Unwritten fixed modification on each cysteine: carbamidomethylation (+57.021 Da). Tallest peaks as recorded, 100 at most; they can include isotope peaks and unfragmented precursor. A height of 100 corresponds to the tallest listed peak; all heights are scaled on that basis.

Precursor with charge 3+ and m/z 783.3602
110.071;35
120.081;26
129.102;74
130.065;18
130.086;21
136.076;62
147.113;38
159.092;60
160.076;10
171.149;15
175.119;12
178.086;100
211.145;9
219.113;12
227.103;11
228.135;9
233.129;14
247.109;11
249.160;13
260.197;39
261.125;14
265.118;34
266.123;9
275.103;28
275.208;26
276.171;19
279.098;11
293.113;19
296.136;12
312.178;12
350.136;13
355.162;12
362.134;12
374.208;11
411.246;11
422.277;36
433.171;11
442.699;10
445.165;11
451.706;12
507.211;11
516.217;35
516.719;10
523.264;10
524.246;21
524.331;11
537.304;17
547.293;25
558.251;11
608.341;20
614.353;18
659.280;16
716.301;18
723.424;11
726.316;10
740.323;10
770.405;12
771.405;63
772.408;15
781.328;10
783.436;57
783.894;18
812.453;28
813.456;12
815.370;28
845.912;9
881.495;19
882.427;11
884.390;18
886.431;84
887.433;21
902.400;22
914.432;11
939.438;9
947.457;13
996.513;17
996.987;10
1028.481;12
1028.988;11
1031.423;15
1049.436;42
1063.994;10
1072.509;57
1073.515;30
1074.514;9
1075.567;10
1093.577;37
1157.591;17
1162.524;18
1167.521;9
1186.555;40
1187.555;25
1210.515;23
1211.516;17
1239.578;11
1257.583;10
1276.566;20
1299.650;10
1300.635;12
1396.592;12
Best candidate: [+42.0106]-YSSAAHGVSM[+15.9949]LNWDYADFKK, probability 0.75
Neutral mass: 2347.059 Da
What each peak is: y1 +K at 147.113; y2 +K at 275.208; y3 +F at 422.277; y4 +D at 537.304; y5 +A at 608.341; y6 +Y at 771.405; y7 +D at 886.431; y8 +W at 1072.509; y9 +N at 1186.555; y10 +L at 1299.650; y18^2+ at 1028.481; b2 +[+42.0106]-YS at 293.113; b6 at 659.280; b7 +G at 716.301; b8 +V at 815.370; b9 +S at 902.400; b9^2+ at 451.706; b10 +M[+15.9949] at 1049.436; b11 +L at 1162.524; b12 +N at 1276.566; y1-H2O at 129.102; y1-NH3 at 130.086; b2-H2O at 275.103; b3-H2O at 362.134; b4-H2O at 433.171; b9-H2O at 884.390; b9-H2O^2+ at 442.699; b10-H2O at 1031.423; b10-H2O^2+ at 516.217; a1 at 178.086; a2 at 265.118; internal LN at 228.135; internal AHG at 266.123; internal FK at 276.171; internal DY at 279.098; internal DYA at 350.136; Imm-H at 110.071; Imm-F at 120.081; Imm-Y at 136.076; Imm-W at 159.092; b10-H2O^2+ 13C at 516.719; y6 13C at 772.408; y7 13C at 887.433; y18^2+ 13C at 1028.988; y8 13C at 1073.515; y8 13C2 at 1074.514; y9 13C at 1187.555

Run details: Species of origin: Prevotella intermedia ATCC 25611 = DSM 20706. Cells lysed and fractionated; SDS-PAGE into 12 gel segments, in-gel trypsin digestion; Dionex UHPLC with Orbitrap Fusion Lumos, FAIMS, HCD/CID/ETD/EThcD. The sample: strain: ATCC 25611. The proteins had been digested by trypsin. Instrument = Orbitrap Fusion Lumos.